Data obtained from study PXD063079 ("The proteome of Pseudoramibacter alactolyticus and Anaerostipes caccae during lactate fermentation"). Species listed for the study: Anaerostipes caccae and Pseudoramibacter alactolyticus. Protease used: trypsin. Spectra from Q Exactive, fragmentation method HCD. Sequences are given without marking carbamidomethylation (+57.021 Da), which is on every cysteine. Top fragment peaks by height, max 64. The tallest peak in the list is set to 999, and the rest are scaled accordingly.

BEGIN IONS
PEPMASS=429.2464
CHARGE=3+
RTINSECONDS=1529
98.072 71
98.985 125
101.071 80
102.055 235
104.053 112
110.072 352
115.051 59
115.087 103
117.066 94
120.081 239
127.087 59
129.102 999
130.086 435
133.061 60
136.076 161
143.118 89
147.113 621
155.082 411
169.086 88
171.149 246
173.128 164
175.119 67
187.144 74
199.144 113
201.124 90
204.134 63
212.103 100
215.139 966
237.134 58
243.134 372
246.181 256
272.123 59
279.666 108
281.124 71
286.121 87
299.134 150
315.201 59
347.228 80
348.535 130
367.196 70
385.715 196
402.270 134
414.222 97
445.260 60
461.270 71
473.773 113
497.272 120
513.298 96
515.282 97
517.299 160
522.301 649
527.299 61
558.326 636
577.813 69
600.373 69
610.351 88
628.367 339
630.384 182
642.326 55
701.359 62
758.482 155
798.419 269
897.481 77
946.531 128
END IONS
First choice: IEPGMKIDGVVK
Est. probability: 0.99
Mods: none | Monoisotopic mass: 1284.7112 Da | Error: +4.8 ppm | Intensity explained: 54% | Protein's organism: Anaerostipes caccae | Neutral mass: 1284.717 Da | Order not fixed by the main ion series: I1-E2
Annotated peaks: Imm-E at 102.06 | Imm-M at 104.05 | y1-H2O at 129.10 | y1-NH3 at 130.09 | y1 at 147.11 | y3++ at 173.13 | a2 at 215.14 | b2 at 243.13 | y2 at 246.18 | int(DGV) at 272.12 | int(PGM) at 286.12 | y10+++ at 348.54 | y4 at 402.27 | y8++ at 445.26 | y9++ at 473.77 | y10-H2O++ at 513.30 | y5 at 517.30 | y10++ at 522.30 | int(PGMKI) at 527.30 | y11-H2O++ at 577.81 | y6 at 630.38 | int(PGMKID) at 642.33 | y7 at 758.48 | y9 at 946.53